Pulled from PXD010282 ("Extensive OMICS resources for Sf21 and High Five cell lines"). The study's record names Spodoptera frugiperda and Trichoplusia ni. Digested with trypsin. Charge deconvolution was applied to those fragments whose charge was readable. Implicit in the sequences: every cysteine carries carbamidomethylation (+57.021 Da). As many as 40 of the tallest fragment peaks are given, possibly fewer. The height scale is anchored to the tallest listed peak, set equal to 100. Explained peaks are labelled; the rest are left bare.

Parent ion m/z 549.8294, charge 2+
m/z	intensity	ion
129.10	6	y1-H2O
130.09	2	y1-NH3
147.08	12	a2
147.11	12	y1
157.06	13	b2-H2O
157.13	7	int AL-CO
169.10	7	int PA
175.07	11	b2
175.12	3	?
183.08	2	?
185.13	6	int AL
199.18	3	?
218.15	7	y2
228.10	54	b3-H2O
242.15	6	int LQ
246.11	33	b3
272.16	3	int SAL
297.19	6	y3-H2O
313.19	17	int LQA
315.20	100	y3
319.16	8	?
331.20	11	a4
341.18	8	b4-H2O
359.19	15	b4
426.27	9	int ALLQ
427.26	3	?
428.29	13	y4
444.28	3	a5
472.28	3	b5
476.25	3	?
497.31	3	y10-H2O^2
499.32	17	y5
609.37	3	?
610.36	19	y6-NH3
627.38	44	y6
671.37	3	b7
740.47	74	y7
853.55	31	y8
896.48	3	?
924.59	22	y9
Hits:
1. SSALLQALPAK - 99%
Modified residues: none
Formula: C49H87N13O15
Calculated monoisotopic mass: 1097.6445 Da
Source protein: Shootin-1-like (LOC113494772, A0A7E5VL72)
Location: 171-181
Protein's organism: Trichoplusia ni
Observed mass: 1097.644 Da